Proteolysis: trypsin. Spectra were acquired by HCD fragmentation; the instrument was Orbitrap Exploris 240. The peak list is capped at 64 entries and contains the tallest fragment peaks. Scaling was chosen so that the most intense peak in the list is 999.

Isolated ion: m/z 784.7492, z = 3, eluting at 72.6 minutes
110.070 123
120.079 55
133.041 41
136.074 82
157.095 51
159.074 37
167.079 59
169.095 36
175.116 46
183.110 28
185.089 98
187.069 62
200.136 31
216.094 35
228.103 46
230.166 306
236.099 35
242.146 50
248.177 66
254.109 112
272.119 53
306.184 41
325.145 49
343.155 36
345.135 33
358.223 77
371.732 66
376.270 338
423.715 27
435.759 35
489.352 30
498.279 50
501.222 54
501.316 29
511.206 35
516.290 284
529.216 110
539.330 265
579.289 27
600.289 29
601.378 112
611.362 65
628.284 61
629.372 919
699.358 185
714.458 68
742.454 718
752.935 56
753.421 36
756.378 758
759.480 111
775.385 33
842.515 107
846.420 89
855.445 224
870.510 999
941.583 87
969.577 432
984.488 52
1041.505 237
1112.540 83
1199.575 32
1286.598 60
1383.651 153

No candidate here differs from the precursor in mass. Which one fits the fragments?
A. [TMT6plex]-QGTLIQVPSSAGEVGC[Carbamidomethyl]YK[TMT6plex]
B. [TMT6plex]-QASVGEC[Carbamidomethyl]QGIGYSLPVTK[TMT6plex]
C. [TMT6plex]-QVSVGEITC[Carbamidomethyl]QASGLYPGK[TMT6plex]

Answer: A, [TMT6plex]-QGTLIQVPSSAGEVGC[Carbamidomethyl]YK[TMT6plex]. Matched b and y fragment ions: 17 for A, 3 for B and 3 for C.

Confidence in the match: 99%
Marked peaks:
  376.270 y1
  539.330 y2
  699.358 y3
  756.378 y4
  855.445 y5
  984.488 y6
  1041.505 y7
  1112.540 y8
  1199.575 y9
  600.289 y9++
  1286.598 y10
  1383.651 y11
  358.223 b1
  516.290 b3
  629.372 b4
  742.454 b5
  870.510 b6
  969.577 b7
  498.279 b3-H2O
  611.362 b4-H2O
  601.378 a4
  714.458 a5
  842.515 a6
  941.583 a7
  157.095 internal VG
  159.074 internal GT
  167.079 internal PS-H2O
  185.089 internal PS
  187.069 internal GE
  216.094 internal SAG
  242.146 internal IQ
  254.109 internal PSS-H2O
  272.119 internal PSS
  343.155 internal PSSA
  345.135 internal SAGE
  529.216 internal PSSAGE
  133.041 immonium C(cam)
  136.074 immonium Y
  230.166 cleaved tag